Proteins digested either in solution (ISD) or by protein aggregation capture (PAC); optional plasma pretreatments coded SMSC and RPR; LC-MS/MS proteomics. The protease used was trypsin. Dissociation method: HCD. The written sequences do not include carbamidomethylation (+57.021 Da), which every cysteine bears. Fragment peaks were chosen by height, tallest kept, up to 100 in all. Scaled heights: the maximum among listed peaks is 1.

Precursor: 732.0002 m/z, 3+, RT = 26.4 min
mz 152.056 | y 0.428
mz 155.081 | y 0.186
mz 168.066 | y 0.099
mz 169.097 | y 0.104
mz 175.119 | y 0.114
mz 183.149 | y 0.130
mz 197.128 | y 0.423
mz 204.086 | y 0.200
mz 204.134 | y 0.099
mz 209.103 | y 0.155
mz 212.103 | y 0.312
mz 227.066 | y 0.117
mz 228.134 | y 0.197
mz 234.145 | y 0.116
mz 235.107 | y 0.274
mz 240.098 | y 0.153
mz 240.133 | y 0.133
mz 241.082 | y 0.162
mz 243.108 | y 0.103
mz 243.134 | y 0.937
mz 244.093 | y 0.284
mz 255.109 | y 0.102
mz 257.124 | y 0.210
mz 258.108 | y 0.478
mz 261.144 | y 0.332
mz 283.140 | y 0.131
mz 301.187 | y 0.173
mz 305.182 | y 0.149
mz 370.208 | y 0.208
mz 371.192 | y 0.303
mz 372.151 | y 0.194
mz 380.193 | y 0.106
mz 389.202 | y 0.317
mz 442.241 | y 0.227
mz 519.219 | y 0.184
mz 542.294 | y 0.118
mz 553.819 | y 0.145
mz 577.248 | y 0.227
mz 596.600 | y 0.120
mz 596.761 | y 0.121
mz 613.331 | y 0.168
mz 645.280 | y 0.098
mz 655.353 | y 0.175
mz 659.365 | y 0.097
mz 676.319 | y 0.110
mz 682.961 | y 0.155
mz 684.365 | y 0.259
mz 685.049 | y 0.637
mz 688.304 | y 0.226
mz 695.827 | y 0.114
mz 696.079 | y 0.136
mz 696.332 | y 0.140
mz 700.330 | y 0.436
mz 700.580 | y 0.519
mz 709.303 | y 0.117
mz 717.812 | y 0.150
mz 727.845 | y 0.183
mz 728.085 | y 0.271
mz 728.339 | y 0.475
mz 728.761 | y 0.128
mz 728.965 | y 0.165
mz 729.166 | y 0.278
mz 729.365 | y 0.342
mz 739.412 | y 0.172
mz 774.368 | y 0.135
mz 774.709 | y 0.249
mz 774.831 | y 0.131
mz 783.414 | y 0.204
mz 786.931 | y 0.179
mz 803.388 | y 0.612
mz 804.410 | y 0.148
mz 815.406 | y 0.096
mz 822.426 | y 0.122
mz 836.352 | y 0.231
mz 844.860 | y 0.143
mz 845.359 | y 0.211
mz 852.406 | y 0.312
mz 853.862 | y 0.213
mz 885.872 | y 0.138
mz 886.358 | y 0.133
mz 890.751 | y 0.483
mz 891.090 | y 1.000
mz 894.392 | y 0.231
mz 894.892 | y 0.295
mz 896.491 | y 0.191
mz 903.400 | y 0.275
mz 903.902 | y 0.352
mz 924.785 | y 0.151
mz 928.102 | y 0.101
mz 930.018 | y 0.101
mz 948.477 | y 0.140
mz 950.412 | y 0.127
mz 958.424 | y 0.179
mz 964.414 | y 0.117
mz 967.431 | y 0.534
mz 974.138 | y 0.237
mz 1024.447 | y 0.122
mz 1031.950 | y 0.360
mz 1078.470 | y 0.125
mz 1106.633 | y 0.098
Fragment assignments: 261.144 is y2 +EI, 389.202 is y3 +Q, 212.103 is b3 +GGP, 1078.470 is b11, 596.761 is b12(2+) +N, 717.812 is b15(2+) +GGQ, 774.831 is b16(2+) +N, 853.862 is b18(2+) +GT, 903.400 is b19(2+) +V, 967.431 is b20(2+) +Q, 1031.950 is b21(2+) +E, 243.134 is y2-H2O, 371.192 is y3-H2O, 709.303 is b15-NH3(2+), 844.860 is b18-H2O(2+), 845.359 is b18-NH3(2+), 894.392 is b19-H2O(2+), 894.892 is b19-NH3(2+), 958.424 is b20-H2O(2+), 243.108 is internal-ANG, 283.140 is internal-PGQ, 380.193 is internal-PPGQ, 903.902 is b19(2+) 13C
Peptide candidates: {"GGPPGQFHDNANGGQNGTVQEI": "probable"}
Calculated mass: 2192.9835 Da
Share of listed intensity explained: 26%
Measured neutral mass: 2192.979 Da
Order not fixed by the main ion series: G1-P3, P4-A11, G13-Q15, G17-T18